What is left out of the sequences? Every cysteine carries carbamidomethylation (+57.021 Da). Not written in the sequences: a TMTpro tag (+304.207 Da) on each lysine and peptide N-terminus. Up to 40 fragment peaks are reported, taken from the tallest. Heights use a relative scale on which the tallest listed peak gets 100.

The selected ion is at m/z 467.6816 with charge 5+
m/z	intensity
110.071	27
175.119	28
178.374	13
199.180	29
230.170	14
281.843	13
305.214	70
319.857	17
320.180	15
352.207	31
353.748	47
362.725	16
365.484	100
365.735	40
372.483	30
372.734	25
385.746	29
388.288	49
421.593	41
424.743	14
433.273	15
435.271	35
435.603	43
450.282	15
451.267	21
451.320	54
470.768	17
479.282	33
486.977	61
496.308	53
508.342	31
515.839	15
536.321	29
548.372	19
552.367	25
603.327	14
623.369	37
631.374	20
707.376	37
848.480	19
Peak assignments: 451.320 = y1 +K, 508.342 = y2 +G, 623.369 = y3 +D, 848.480 = y5 +PQ, 424.743 = y5++, 281.843 = b4+++, 479.282 = b5++ +N, 319.857 = b5+++, 352.207 = b6+++ +P, 496.308 = b7+++ +K, 470.768 = b5-NH3++, 305.214 = tag ion
Likeliest peptide: RRPENPKPQDGK
Certainty: 0.99
Modified residues: only the fixed ones
Formula: C83[13C]21H175N25[15N]6O28
Explained intensity: 31%
Cleavages seen: 7 of 11
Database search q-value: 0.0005
Protein match: Y-box-binding protein 1 (Ybx1, P62960)
Location: 288-299
Taxon: Mus musculus
Order not shown by the fragments: R1-E4, P8-Q9

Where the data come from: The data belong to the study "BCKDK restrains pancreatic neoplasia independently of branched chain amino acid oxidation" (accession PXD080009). The sample comes from Mus musculus. Conditions of this sample: material: pancreas tissue; extract: phosphopeptide enrichment (Fe-NTA). Cleavage enzyme: trypsin. Instrument used: Orbitrap Fusion Lumos. Fragmentation used: HCD.